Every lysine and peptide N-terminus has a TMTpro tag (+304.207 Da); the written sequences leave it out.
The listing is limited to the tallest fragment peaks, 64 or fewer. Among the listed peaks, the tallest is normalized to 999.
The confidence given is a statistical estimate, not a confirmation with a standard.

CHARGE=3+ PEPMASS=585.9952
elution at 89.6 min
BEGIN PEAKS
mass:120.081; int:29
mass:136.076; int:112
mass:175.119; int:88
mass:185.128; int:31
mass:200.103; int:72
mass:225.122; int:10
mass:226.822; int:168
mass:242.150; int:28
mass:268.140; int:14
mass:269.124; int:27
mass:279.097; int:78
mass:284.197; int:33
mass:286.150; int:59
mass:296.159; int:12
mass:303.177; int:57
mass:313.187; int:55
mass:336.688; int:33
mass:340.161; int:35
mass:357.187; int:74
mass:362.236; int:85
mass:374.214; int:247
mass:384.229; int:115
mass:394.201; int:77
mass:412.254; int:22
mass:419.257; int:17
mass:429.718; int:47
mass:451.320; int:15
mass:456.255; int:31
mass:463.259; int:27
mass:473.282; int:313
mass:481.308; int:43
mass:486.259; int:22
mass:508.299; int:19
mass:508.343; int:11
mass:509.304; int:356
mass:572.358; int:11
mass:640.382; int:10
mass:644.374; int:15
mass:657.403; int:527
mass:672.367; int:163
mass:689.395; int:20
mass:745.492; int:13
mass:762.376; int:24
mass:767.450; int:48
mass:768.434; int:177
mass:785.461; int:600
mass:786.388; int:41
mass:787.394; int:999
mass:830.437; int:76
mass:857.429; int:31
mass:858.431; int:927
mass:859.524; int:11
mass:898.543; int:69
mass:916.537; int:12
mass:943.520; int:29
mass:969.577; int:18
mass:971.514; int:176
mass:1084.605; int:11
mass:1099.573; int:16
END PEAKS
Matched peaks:
175.119: y1 +R
303.177: y2 +Q
374.214: y3 +A
473.282: y4 +V
657.403: y6 +AL
785.461: y7 +Q
898.543: y8 +I
969.577: y9 +A
1084.605: y10 +D
362.236: b1 +G
509.304: b2 +F
672.367: b3 +Y
787.394: b4 +D
858.431: b5 +A
971.514: b6 +I
1099.573: b7 +Q
286.150: y2-NH3
357.187: y3-NH3
456.255: y4-NH3
640.382: y6-NH3
768.434: y7-NH3
481.308: a2
644.374: a3
830.437: a5
943.520: a6
185.128: internal AI
200.103: internal QA
242.150: internal IQ
279.097: internal YD
284.197: internal ALV
313.187: internal AIQ
412.254: internal QALV
120.081: immonium F
136.076: immonium Y
First choice: GFYDAIQALVAQR (confidence 99%)
PTMs: only the fixed ones | Monoisotopic mass: 1754.9640 Da | Precursor error: -0.1 ppm | Bonds covered: 11 of 12 | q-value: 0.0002 | Neutral mass: 1754.964 Da

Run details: The protease used was trypsin. The peptides were measured on Orbitrap Fusion Lumos.